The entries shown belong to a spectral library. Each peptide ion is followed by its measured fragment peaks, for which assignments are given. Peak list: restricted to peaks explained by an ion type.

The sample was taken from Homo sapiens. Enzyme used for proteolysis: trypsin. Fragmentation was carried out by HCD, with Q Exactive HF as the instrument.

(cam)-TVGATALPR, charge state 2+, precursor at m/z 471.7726
131.082 16 a1
157.134 4 int(AL-CO)
158.093 19 y1-NH3
159.077 3 b1
175.119 18 y1
185.129 14 int(AL)
230.150 58 a2
255.145 13 y2-NH3
258.145 7 b2
272.173 6 y2
301.150 3 int(GATA)
315.168 5 b3
456.296 4 y4
557.340 10 y5
628.386 6 y6
685.399 100 y7
784.470 13 y8
Confidence: strong, 85%

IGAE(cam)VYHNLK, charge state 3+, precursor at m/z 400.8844
110.072 21 H immonium
129.066 17 int(GA)
129.103 64 y1-H2O
130.087 28 y1-NH3
136.077 39 Y immonium
143.119 31 a2
147.114 62 y1
171.113 20 b2
224.115 43 int(HN-CO)
230.113 20 int(AE(cam)-CO)
252.110 20 int(HN)
258.110 23 int(AE(cam))
260.198 16 y2
301.131 20 int(YH)
315.130 96 int(GAE(cam))
374.241 50 y3
415.174 23 int(YHN)
471.248 16 y7-H2O^2
480.251 16 y7^2
511.301 59 y4
514.240 13 int(VYHN)
515.772 20 y8^2
528.256 15 int(YHNL)
544.278 20 y9^2
674.363 100 y5
773.431 78 y6
959.492 26 y7
Confidence: strong, 85%